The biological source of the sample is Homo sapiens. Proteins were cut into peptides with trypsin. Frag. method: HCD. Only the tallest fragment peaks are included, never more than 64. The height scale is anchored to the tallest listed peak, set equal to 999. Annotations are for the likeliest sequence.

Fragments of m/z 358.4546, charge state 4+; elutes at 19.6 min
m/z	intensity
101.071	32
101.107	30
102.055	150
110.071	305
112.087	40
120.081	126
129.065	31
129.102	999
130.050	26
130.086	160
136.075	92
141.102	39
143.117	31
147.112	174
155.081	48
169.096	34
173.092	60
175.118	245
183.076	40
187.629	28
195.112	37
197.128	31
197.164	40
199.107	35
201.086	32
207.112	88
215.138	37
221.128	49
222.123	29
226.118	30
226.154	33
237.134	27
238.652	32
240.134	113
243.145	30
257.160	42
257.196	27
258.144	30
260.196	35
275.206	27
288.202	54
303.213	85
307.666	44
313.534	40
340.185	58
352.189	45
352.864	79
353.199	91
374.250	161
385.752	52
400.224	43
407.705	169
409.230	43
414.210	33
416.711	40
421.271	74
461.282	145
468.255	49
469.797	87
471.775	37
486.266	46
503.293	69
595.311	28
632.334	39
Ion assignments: 101.107 [a1]; 102.055 [imm E]; 112.087 [imm R-NH3]; 175.118 [y1]; 187.629 [y3²⁺]; 303.213 [y2]; 340.185 [b3-NH3]; 374.250 [y3]; 400.224 [y7-H2O²⁺]; 409.230 [y7²⁺]; 461.282 [y4]; 595.311 [y10²⁺]
Best candidate: KLDEKENLSAKR
Confidence: 99%
PTMs: none; Chemical formula: C60H107N19O21; Mass error: +0.3 ppm; Intensity explained: 21%; Bond coverage: 6 of 11; From protein: SUMO-activating enzyme subunit 2 (UBA2, Q9UBT2); Protein positions: 613-624; Order not fixed by the main ion series: K1-L2, D3-K5, E6-L8